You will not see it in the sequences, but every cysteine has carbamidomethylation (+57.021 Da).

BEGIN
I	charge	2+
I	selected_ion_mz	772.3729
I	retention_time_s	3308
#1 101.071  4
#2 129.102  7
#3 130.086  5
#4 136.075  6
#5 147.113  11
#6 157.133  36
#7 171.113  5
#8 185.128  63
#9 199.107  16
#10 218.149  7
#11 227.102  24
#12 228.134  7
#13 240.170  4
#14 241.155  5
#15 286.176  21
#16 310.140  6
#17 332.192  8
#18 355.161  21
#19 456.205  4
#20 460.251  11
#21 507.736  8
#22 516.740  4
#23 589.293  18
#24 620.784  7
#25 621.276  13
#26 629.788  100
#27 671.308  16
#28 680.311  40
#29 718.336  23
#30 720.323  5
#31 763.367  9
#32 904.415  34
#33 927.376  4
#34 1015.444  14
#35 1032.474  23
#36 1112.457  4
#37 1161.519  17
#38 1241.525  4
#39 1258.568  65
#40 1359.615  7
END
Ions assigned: 147.11 y_1, 218.15 y_2, 332.19 y_3, 460.25 y_4, 589.29 y_5, 718.34 y_6, 904.42 y_7, 1032.47 y_8, 516.74 y_8 2+, 1161.52 y_9, 1258.57 y_10, 629.79 y_10 2+, 1359.62 y_11, 680.31 y_11 2+, 185.13 b_2, 286.18 b_3, 129.10 y_1-H2O, 130.09 y_1-NH3, 1015.44 y_8-NH3, 507.74 y_8-H2O 2+, 620.78 y_10-H2O 2+, 621.28 y_10-NH3 2+, 671.31 y_11-H2O 2+, 157.13 a_2, 763.37 precursor-H2O 2+, 171.11 int TP-CO, 199.11 int TP, 227.10 int PE, 355.16 int PEQ, 456.21 int TPEQ, 101.07 Imm-Q
Best match: ALTPEQWEEQNAK
Probability correct: 99%
Other possibilities: n/a
Monoisotopic mass: 1542.7314 Da
Explained intensity: 93%
Bonds covered: 11 of 12
From protein: BolA-like protein (AXG93_146s1190, A0A176W7S2)
Position in protein: 74-86
Organism: Marchantia polymorpha
Neutral mass: 1542.731 Da
Residues whose order the peaks leave open: A1-L2

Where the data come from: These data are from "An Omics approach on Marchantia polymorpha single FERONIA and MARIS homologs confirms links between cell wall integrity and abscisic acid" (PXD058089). Taxon: Marchantia polymorpha. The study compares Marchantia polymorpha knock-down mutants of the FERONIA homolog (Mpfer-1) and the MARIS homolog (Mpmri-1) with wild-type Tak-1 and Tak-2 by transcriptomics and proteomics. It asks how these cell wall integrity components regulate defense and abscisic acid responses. The protein sample was treated with trypsin for digestion. MS instrument: Q Exactive Plus | fragmentation: HCD.